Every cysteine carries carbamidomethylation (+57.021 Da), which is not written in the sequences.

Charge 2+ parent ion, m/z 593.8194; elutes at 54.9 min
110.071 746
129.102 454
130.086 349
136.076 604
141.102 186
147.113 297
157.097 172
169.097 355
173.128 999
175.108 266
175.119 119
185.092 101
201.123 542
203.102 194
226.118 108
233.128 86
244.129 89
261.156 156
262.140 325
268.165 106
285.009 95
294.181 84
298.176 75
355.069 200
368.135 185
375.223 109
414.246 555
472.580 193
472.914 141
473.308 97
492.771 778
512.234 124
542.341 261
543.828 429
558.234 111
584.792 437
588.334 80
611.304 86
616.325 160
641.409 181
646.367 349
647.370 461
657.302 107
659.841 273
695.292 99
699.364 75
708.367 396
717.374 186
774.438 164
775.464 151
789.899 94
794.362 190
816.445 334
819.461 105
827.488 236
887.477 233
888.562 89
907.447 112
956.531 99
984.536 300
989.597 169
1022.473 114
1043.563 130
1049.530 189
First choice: TTPAVEDVLNK
P(correct): 0.99
Mods: none
Calculated monoisotopic mass: 1185.6241 Da
Precursor error: +0.1 ppm
Explained intensity: 28%
Bonds covered: 8 of 10
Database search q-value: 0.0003
Order not fixed by the main ion series: V8-L9
Fragment annotation: 492.771 (y9 2+), 129.102 (y1-H2O), 130.086 (y1-NH3), 816.445 (y7), 984.536 (y9), 147.113 (y1), 175.108 (a2), 887.477 (y8), 203.102 (b2), 717.374 (y6), 261.156 (y2), 512.234 (internal PAVED), 268.165 (internal PAV), 185.092 (b2-H2O), 473.308 (y4), 244.129 (y2-NH3), 611.304 (internal PAVEDV), 588.334 (y5), 699.364 (y6-H2O)

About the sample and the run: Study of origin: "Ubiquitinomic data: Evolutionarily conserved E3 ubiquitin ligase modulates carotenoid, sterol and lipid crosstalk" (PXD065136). The sample was taken from Phaffia rhodozyma. Conditions of this sample: strain: CBS 6938; material: cells; time: 12 h culture; extract: K-ε-GG ubiquitin remnant peptide enrichment. Proteins were subjected to digestion with trypsin. Which instrument and fragmentation? Q Exactive HF-X and HCD.